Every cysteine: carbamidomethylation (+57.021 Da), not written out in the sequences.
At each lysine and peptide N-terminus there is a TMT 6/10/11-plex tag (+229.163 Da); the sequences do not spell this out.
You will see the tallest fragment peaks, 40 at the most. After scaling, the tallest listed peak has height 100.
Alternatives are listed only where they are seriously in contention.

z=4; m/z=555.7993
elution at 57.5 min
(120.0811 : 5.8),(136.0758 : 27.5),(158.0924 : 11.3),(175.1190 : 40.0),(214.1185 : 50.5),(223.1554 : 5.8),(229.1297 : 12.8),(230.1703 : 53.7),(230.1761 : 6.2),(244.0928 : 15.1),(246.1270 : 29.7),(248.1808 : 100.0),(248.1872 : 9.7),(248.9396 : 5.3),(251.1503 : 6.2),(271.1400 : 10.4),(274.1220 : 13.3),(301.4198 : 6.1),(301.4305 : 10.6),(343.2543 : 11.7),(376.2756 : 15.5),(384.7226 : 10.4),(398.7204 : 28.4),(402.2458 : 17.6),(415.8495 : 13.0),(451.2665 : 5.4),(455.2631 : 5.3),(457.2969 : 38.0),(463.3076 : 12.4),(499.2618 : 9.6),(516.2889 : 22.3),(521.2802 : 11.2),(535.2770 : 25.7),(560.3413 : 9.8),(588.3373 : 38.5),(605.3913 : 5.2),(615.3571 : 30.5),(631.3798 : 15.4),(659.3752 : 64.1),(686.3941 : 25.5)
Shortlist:
1. INMAHLCIAGSHAVNGVAR 0.99
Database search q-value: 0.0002
Neutral mass: 2219.168 Da
Order taken from the database: I8-H12, G16-A18
Fragment annotation:
y1-NH3+: 158.0924
y1+: 175.1190
internal VN: 214.1185
internal HL-CO: 223.1554
y2-NH3+: 229.1297
cleaved tag: 230.1703
internal LC-CO: 246.1270
internal HL: 251.1503
internal VNG: 271.1400
internal LC: 274.1220
b1+: 343.2543
b5++: 398.7204
y4+: 402.2458
b6++: 455.2631
b2+: 457.2969
y5-NH3+: 499.2618
y5+: 516.2889
b7++: 535.2770
a3+: 560.3413
b3+: 588.3373
y6+: 615.3571
a4+: 631.3798
b4+: 659.3752
y7+: 686.3941

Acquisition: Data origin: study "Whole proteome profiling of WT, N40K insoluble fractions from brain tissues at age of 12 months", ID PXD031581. Organism: Mus musculus. Experimental condition: run type: fraction series; material: hippocampus; time: 12 months of age; extract: RIPA-insoluble fraction (8 M urea, 2% SDS); tmt mix: wild type and N40K transgenic; fraction: 28. Proteolysis: trypsin. Note that the data were acquired on Q Exactive HF with HCD fragmentation.